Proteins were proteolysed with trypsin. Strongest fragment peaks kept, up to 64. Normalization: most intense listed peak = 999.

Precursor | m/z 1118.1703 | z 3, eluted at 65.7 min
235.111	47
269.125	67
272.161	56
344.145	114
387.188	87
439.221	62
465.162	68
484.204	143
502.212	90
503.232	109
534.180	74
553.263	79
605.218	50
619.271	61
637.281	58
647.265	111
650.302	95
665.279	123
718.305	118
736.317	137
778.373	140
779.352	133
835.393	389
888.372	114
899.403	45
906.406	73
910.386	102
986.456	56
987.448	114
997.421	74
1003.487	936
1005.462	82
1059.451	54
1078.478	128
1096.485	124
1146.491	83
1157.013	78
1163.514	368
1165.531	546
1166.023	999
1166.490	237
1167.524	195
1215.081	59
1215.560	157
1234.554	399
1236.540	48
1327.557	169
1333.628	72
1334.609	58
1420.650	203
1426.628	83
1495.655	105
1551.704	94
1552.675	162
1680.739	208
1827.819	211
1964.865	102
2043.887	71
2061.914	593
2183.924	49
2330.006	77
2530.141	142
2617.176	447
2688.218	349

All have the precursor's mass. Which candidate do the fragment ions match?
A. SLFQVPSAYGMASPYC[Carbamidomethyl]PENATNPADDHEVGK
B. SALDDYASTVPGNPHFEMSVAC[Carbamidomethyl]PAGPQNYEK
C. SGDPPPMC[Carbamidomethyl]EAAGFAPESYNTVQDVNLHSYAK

SALDDYASTVPGNPHFEMSVAC[Carbamidomethyl]PAGPQNYEK, listed as B. Ion matches (b and y): 0 for A, 24 for B and 0 for C.

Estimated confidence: almost certain, 99%
Matched peaks: 439.221 [y3], 553.263 [y4], 778.373 [y6], 835.393 [y7], 1003.487 [y9], 1163.514 [y10], 1234.554 [y11], 1333.628 [y12], 1420.650 [y13], 1551.704 [y14], 1680.739 [y15], 1827.819 [y16], 1964.865 [y17], 2061.914 [y18], 2330.006 [y21], 1165.531 [y21^2+], 2530.141 [y23], 2617.176 [y24], 2688.218 [y25], 272.161 [b3], 387.188 [b4], 502.212 [b5], 665.279 [b6], 736.317 [b7], 986.456 [y9-NH3], 1146.491 [y10-NH3], 2043.887 [y18-H2O], 1157.013 [y21-NH3^2+], 484.204 [b5-H2O], 647.265 [b6-H2O], 718.305 [b7-H2O], 1005.462 [b10-H2O], 1166.490 [b22-H2O^2+], 637.281 [a6], 269.125 [int. PGN], 344.145 [int. LDD], 465.162 [int. DDYA], 650.302 [int. PGNPHF], 1166.023 [y21^2+ isotope]